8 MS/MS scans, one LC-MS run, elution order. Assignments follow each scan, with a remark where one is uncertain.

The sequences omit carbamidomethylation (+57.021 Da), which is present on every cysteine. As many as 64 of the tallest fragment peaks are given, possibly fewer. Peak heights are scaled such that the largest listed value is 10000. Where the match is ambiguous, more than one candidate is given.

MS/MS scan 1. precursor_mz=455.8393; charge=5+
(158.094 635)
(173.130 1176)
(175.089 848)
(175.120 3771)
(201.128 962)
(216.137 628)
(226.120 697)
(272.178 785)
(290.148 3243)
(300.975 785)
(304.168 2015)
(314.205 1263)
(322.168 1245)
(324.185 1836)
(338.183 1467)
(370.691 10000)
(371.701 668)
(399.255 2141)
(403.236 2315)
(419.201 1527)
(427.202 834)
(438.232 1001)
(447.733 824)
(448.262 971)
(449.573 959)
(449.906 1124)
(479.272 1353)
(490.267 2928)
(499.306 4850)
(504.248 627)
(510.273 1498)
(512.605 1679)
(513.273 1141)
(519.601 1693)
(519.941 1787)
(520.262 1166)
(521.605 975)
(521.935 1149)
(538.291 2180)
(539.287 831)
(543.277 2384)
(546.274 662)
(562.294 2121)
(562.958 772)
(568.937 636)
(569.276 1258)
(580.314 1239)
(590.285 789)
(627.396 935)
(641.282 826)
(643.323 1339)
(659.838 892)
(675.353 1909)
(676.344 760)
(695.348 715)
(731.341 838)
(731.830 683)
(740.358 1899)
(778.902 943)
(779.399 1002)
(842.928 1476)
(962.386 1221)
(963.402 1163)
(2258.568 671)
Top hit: FRPHHPEERPTTAAGTSLDR
Reliability: 90%
Modified residues: none
Chemical formula: C97H151N33O31
Calculated mass: 2274.1254 Da
Precursor mass error: +15.2 ppm
Species: Homo sapiens
Fragment annotation:
158.094	y(1)-NH3
175.120	y(1)
290.148	y(2)
338.183	b(5)++
403.236	y(3)
490.267	y(4)
519.601	b(13)+++
538.291	b(4)
543.277	b(14)+++
562.294	b(15)+++
675.353	b(5)
778.902	b(13)++
779.399	b(13)++ 13C
842.928	b(15)++

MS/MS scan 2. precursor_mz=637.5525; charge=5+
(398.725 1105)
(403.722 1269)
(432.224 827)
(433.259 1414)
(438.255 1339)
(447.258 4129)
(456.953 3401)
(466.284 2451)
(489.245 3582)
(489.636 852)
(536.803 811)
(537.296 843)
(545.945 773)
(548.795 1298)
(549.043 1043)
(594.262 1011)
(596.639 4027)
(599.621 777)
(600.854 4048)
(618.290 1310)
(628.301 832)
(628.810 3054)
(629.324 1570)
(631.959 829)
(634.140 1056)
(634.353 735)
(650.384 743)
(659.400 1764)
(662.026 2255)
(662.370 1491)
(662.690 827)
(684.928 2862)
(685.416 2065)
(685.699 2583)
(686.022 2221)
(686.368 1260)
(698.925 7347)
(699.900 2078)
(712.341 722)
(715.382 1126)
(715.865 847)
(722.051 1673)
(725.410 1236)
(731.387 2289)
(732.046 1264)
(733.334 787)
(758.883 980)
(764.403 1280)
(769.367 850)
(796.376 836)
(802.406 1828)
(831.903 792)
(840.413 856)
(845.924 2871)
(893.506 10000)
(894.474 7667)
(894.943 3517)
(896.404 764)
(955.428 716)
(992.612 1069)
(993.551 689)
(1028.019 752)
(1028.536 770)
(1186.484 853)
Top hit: RPVRPHTVEKPVPSSSGGDAHVPHGSQVIR
Reliability: 90%
Modified residues: none
Chemical formula: C137H223N47O41
Calculated mass: 3182.6810 Da
Precursor mass error: +14.2 ppm
Species: Homo sapiens
Fragment annotation:
398.725	y(7)++
433.259	b(11)+++
438.255	y(8)-H2O++
447.258	y(8)++
466.284	b(12)+++
536.803	b(9)++
596.639	y(18)+++
600.854	b(10)++
634.140	p-NH3^5
659.400	y(6)
662.026	b(19)+++
685.699	b(20)+++
698.925	b(12)++
715.382	y(14)++
731.387	b(21)+++
758.883	y(15)++
764.403	b(22)+++
802.406	y(16)++
845.924	y(17)++
893.506	y(8)

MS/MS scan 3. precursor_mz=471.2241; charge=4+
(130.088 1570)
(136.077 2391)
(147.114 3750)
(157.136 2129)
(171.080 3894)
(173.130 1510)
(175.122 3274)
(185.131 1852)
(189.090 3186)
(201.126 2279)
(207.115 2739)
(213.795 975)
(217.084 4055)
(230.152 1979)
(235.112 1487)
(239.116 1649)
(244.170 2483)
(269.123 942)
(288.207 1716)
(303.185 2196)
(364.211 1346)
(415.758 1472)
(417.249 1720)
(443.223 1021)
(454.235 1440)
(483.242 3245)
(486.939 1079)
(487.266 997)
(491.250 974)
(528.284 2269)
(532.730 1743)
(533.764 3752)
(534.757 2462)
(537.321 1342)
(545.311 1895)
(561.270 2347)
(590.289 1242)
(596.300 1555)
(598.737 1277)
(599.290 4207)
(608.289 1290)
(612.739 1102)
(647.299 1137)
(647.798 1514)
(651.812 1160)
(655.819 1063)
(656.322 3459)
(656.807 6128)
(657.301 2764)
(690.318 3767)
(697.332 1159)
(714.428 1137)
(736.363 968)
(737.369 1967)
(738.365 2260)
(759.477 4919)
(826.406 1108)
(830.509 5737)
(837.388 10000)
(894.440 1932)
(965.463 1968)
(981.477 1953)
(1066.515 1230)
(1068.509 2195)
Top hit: THYHAMHADCLQELR
Reliability: 90%
Modified residues: only the fixed ones
Chemical formula: C79H120N26O24S2
Calculated mass: 1880.8410 Da
Precursor mass error: +13.9 ppm
Species: Homo sapiens
Fragment annotation:
136.077	imm. Y
175.122	y(1)
239.116	b(2)
288.207	y(2)
417.249	y(3)
528.284	y(4)-NH3
532.730	b(9)++
545.311	y(4)
612.739	b(10)++

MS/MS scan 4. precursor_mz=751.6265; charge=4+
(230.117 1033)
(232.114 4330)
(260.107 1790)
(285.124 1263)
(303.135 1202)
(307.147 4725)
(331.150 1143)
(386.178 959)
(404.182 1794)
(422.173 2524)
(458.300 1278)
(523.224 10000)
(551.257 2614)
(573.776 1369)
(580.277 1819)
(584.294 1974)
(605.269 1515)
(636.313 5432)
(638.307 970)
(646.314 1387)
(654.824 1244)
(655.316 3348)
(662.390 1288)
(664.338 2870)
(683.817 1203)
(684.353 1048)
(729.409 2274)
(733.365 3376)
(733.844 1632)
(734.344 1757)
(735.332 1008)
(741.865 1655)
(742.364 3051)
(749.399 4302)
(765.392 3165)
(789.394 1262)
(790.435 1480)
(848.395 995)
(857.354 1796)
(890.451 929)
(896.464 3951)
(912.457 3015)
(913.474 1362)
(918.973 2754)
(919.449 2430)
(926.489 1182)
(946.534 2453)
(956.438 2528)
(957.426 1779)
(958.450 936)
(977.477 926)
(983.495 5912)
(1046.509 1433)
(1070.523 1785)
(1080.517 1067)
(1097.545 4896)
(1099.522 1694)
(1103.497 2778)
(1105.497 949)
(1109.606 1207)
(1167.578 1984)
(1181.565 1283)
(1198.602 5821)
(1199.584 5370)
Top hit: CVACDASKPTHKPIAEAPSAFTLGSEMK
Reliability: 90%
Modified residues: only the fixed ones
Chemical formula: C128H207N35O42S3
Calculated mass: 3002.4300 Da
Precursor mass error: +15.6 ppm
Species: Homo sapiens
Fragment annotation:
232.114	a(2)
260.107	b(2)
331.150	b(3)
551.257	y(5)
584.294	y(11)++
605.269	b(11)-H2O++
664.338	y(6)
765.392	y(7)
912.457	y(8)
983.495	y(9)
1046.509	b(20)++
1070.523	y(10)
1167.578	y(11)

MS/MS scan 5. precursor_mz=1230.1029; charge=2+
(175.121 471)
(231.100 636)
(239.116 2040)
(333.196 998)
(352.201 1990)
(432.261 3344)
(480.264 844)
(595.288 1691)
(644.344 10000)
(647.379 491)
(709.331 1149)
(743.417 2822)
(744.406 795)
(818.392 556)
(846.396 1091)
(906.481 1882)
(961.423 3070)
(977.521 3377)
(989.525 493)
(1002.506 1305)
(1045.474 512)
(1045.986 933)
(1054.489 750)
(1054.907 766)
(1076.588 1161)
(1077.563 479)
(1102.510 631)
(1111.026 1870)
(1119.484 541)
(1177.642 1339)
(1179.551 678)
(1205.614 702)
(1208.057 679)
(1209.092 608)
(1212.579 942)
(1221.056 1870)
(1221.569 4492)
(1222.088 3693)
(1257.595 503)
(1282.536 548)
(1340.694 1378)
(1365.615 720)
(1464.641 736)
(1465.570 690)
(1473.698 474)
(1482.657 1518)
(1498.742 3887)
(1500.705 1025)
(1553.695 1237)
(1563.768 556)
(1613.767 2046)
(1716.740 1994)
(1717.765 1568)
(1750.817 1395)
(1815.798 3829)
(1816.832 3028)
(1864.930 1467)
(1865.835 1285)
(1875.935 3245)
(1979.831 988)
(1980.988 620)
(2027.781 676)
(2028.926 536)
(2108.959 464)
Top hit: THIQDNHDGTYTVAYVPDVTGR
Reliability: 99%
Modified residues: none
Chemical formula: C106H159N31O37
Calculated mass: 2458.1513 Da
Precursor mass error: +16.2 ppm
Species: Homo sapiens
Fragment annotation:
175.121	y(1)
239.116	b(2)
333.196	y(3)
352.201	b(3)
432.261	y(4)
480.264	b(4)
595.288	b(5)
644.344	y(6)
709.331	b(6)
743.417	y(7)
818.392	a(7)
846.396	b(7)
906.481	y(8)
961.423	b(8)
977.521	y(9)
1045.474	y(19)-H2O++
1045.986	y(19)-NH3++
1054.489	y(19)++
1076.588	y(10)
1102.510	y(20)-NH3++
1111.026	y(20)++
1119.484	b(10)
1177.642	y(11)
1179.551	y(21)++
1221.056	p-H2O++
1221.569	p-NH3++
1282.536	b(11)
1340.694	y(12)
1365.615	b(12)-H2O
1464.641	b(13)-H2O
1482.657	b(13)
1498.742	y(14)
1553.695	b(14)
1613.767	y(15)
1716.740	b(15)
1750.817	y(16)
1815.798	b(16)
1864.930	y(17)
2108.959	b(19)-H2O

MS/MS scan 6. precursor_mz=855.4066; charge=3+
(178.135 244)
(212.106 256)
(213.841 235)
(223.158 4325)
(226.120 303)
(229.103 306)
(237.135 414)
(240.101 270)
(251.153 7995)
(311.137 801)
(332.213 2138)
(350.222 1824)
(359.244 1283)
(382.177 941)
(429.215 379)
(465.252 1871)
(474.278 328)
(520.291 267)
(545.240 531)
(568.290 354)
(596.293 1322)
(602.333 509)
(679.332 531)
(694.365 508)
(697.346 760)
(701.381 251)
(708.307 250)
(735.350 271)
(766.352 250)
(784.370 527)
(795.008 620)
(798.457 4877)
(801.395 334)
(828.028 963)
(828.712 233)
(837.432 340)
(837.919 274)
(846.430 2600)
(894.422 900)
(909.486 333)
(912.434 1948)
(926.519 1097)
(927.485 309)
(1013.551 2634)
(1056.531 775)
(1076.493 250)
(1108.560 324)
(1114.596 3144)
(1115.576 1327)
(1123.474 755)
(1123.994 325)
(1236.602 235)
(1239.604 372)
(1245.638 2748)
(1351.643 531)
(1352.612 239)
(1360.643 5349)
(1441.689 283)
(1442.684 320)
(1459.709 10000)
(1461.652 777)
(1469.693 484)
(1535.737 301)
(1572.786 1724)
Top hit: [-17.0265]-QQAAYYAQTSPQGMPQHPPAPQGQ
Reliability: 90%
Modified residues: cyclisation to pyroglutamate on the N-terminus
Chemical formula: C112H162N32O36S
Calculated mass: 2563.1550 Da
Precursor mass error: +16.7 ppm
Species: Homo sapiens
Fragment annotation:
212.106	a(2)
240.101	b(2)
311.137	b(3)
382.177	b(4)
429.215	y(4)
545.240	b(5)
694.365	y(7)
708.307	b(6)
735.350	y(14)++
1056.531	y(10)
1469.693	y(14)

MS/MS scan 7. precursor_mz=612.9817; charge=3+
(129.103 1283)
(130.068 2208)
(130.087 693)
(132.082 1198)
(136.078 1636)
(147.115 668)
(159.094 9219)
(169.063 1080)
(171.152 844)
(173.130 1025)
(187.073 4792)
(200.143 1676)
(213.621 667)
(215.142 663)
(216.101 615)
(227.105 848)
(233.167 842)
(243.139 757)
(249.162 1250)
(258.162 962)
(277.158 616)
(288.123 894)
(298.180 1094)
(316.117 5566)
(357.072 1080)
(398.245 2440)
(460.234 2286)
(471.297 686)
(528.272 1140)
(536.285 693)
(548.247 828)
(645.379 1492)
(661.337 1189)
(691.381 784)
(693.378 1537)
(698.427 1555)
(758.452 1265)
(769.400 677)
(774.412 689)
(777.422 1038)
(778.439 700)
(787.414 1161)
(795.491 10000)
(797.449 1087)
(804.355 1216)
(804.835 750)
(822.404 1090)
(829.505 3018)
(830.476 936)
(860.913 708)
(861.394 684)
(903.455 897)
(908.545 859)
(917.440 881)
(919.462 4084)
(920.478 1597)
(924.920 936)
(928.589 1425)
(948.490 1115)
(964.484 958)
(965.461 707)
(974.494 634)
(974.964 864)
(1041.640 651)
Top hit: LKTEDSLMPEEEFLR
Reliability: 60%
Fragment annotation:
460.234	y(7)++
769.400	b(7)-H2O
787.414	b(7)
822.404	y(6)
919.462	y(7)

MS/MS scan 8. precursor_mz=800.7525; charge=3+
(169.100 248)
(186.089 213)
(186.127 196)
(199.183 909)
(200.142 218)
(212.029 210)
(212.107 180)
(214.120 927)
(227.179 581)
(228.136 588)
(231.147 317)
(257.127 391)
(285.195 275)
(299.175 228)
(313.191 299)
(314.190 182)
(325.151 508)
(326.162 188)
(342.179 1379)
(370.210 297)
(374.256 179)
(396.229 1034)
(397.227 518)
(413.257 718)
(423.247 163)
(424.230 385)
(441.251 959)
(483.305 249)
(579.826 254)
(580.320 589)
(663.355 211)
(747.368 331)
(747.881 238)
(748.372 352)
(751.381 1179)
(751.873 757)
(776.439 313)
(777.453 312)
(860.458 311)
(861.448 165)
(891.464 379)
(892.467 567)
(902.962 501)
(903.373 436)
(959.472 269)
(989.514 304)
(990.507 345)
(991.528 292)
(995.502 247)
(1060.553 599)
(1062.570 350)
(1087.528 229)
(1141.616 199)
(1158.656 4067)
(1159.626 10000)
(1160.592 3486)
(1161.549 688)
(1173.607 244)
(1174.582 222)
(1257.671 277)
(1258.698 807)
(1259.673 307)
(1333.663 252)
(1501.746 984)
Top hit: IIANALSSEPACLAEIEEDKAR
Reliability: 90%
Modified residues: only the fixed ones
Chemical formula: C101H170N28O37S
Calculated mass: 2399.2002 Da
Precursor mass error: +14.7 ppm
Species: Homo sapiens
Fragment annotation:
199.183	a(2)
227.179	b(2)
374.256	y(3)
483.305	b(5)
747.368	y(6)
751.381	y(13)++
860.458	y(7)
959.472	y(17)++
989.514	y(8)
1060.553	y(9)
1087.528	y(20)++
1173.607	y(10)
1333.663	y(11)
1501.746	y(13)
Probable second peptide in the scan: GGVQVPAVDISSSLGGR (2+, m/z 799.94): b(3) 214.120, b(4) 342.179, b(5) 441.251, y(8) 776.439, y(9) 891.464

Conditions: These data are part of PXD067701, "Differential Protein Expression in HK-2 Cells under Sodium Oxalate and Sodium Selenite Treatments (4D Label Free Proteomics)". The sample was prepared from Homo sapiens. Experimental condition: strain: HK-2; material: cells; treatment: sodium oxalate. The proteins had been digested by trypsin. Acquired on Q Exactive with HCD.